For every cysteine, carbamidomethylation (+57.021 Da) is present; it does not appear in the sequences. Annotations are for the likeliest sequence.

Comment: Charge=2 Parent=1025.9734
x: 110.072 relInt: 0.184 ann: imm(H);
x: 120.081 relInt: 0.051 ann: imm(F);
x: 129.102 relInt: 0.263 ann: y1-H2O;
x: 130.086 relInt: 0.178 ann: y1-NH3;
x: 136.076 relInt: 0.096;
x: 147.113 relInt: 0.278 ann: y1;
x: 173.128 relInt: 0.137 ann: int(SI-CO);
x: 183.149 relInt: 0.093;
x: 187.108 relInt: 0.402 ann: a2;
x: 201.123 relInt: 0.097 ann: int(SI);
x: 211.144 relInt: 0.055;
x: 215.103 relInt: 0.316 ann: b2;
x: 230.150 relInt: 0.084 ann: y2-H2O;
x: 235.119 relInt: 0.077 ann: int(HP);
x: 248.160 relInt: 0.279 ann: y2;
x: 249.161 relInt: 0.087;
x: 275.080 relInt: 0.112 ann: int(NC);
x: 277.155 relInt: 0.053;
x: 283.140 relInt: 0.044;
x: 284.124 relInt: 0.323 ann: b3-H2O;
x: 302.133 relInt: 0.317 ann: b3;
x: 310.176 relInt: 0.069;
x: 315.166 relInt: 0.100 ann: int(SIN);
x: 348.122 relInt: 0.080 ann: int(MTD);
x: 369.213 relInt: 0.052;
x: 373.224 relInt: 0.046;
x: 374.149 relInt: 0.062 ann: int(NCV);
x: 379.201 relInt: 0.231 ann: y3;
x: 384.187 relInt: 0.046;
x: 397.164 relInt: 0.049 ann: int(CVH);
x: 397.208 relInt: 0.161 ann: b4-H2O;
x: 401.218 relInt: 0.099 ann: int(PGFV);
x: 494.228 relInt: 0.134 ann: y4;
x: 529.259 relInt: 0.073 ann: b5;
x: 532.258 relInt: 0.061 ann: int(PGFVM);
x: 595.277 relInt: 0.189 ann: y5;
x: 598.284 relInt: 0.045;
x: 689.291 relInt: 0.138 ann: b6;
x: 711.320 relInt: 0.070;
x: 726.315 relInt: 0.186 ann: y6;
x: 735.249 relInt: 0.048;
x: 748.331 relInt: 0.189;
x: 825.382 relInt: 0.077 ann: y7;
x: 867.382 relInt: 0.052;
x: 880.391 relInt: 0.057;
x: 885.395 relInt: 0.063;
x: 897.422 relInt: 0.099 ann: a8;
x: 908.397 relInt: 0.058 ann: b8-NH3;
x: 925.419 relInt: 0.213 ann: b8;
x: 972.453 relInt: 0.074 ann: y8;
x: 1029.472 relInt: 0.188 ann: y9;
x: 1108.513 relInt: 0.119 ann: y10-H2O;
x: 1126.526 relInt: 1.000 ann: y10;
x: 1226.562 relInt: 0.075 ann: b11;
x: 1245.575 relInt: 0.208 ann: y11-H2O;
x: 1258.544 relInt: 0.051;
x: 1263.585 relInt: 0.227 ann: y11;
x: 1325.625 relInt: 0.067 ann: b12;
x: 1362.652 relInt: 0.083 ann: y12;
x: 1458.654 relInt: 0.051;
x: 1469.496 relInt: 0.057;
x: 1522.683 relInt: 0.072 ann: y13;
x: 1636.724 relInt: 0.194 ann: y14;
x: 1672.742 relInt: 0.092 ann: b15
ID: DVSINCVHPGFVMTDMTK 0.99
PTMs: only the fixed ones | Formula: C87H139N23O28S3 | Calculated mass: 2049.9322 Da | Precursor error: +0.0 ppm | Share of listed intensity explained: 85% | Stretches of unproven order: D1-V2

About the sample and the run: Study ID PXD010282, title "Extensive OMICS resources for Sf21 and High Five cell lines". The study covers Spodoptera frugiperda and Trichoplusia ni. Sample details: strain: Sf21; material: cells; extract: tryptic peptides, high pH reversed-phase prefractionated; method: MaxQuant Andromeda peak list, HCD FTMS. Proteins were cut into peptides with trypsin. Fragments with a clear isotope pattern were recalculated as singly charged ions.